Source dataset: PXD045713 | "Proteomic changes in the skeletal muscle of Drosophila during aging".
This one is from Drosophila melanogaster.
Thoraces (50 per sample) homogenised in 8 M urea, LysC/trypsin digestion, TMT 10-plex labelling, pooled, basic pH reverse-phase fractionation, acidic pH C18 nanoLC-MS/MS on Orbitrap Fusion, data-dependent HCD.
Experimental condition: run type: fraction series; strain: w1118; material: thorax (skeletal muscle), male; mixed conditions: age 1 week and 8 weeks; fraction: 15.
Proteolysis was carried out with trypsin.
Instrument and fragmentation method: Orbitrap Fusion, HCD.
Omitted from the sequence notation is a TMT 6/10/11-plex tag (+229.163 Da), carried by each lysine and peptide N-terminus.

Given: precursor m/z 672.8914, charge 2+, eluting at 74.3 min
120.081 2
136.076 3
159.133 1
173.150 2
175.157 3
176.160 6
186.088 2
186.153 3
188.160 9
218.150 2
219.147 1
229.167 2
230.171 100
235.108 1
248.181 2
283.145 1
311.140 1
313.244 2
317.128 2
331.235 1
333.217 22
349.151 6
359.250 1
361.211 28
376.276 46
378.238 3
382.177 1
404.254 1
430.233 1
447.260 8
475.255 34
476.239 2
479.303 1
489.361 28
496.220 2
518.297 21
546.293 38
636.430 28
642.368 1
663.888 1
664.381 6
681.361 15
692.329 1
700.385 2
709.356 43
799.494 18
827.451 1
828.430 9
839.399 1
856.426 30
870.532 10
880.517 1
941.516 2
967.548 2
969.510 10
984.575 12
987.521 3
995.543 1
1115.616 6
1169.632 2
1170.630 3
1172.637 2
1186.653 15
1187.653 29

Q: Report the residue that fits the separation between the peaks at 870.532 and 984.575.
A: The residue mass of asparagine (N) is 114.043, which matches the gap of 114.043.

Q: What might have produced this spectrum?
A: MNAYFLK
Confidence: firm

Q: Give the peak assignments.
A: imm(F) 120.08 | imm(Y) 136.08 | NA internal 186.09 | tag ion 230.17 | AY internal 235.11 | YF-CO internal 283.15 | YF internal 311.14 | a1 333.22 | NAY internal 349.15 | y1-NH3 359.25 | b1 361.21 | y1 376.28 | AYF internal 382.18 | a2 447.26 | b2 475.26 | y2 489.36 | NAYF internal 496.22 | a3 518.30 | b3 546.29 | y3 636.43 | prec-H2O^2 663.89 | prec-NH3^2 664.38 | a4 681.36 | b4-NH3 692.33 | b4 709.36 | y4 799.49 | a5 828.43 | b5-NH3 839.40 | b5 856.43 | y5 870.53 | a6 941.52 | y6-NH3 967.55 | b6 969.51 | y6 984.58

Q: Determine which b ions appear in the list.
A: b1, b2, b3, b4, b5 and b6.

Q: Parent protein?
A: Multifunctional fusion protein (P5CDh1, Q8T3P0), residues 181 to 187.

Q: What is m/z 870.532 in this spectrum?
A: The peak at m/z 870.532 is the ion y5, which here means the last 5 residues (AYFLK), charge 1+.